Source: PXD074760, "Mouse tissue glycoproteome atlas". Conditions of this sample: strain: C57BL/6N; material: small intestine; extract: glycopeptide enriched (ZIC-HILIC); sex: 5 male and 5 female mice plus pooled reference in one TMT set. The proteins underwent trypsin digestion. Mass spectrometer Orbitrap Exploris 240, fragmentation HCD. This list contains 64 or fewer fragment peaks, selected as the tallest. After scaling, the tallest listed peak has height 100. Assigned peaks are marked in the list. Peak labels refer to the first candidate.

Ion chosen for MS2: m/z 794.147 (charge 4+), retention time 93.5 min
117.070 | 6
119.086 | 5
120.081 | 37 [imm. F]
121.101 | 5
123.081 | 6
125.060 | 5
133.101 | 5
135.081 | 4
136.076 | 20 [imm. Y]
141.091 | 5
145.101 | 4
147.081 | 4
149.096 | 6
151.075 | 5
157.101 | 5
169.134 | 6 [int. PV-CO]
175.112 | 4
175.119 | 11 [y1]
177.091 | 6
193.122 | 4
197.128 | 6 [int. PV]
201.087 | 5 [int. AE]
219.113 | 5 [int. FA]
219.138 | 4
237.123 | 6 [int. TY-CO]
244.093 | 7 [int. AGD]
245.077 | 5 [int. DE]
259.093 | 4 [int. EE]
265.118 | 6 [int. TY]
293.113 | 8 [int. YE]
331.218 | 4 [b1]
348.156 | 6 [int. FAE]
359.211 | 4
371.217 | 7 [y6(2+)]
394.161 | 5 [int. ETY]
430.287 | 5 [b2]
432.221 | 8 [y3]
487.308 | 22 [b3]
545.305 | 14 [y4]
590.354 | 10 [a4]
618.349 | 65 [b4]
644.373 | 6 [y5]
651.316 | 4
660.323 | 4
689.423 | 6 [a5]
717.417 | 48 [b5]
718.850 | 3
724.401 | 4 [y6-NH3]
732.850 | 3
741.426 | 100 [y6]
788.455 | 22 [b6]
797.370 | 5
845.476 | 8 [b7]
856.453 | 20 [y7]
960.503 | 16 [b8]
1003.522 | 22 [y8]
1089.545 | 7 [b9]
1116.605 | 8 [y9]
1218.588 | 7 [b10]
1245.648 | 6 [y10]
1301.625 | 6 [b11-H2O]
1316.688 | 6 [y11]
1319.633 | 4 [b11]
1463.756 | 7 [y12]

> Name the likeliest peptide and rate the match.
(+229.16)-TVGMVAGDEETYEVFAELFDPVIQER (99%)

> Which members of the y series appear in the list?
y1, y3, y4, y5, y6, y7, y8, y9, y10, y11 and y12.

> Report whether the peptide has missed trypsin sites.
Missed cleavages: none.

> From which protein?
Creatine kinase U-type, mitochondrial (Ckmt1, P30275), residues 105 to 130.